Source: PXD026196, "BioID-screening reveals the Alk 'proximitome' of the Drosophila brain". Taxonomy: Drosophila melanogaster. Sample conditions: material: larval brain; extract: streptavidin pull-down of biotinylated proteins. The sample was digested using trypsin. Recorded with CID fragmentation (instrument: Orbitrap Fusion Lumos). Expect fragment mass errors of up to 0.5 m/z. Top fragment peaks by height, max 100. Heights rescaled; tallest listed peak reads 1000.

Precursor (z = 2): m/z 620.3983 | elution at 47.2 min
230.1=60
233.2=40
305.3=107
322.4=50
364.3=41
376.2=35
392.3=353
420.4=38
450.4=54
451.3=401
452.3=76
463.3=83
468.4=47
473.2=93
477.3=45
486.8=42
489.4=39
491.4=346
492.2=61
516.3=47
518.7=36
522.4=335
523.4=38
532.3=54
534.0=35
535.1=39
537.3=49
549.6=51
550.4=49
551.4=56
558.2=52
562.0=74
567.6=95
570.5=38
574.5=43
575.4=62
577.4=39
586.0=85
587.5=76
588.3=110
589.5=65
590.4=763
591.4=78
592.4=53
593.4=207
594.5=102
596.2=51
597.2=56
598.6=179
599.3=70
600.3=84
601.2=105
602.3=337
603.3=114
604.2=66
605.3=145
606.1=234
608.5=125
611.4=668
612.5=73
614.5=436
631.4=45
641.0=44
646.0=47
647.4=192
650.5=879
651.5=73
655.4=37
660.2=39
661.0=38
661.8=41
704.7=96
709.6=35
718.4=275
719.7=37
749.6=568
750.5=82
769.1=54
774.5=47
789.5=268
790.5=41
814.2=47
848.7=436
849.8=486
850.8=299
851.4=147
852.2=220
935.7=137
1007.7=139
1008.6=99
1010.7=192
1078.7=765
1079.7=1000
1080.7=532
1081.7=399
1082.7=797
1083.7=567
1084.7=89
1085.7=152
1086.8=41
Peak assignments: y(4) 650.5, b(3) 590.4, precursor-H2O 2+ 611.4, y(5) 749.6, y(6) 848.7, y(1) 451.3, b(1) 392.3, b(2) 491.4, y(2) 522.4, b(5) 718.4, b(6) 789.5, y(3) 593.4, b(4) 647.4, y(3) isotope 594.5, a(2) 463.3, y(5) isotope 750.5, b(3) isotope 591.4, y(1) isotope 452.3, y(4) isotope 651.5, y(3)-H2O 575.4, b(2) isotope 492.2, a(1) 364.3, b(6) isotope 790.5, y(2) isotope 523.4
Candidates:
1. (tmtpro)-SVVGAAK(tmtpro)	99%
Mods: a TMTpro tag on the N-terminus and a TMTpro tag on K7
Monoisotopic mass: 1238.7844 Da
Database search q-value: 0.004
Source protein: LD46404p (Dmel\CG16753, Q9VZV8)
Residues: 14-20
Species: Drosophila melanogaster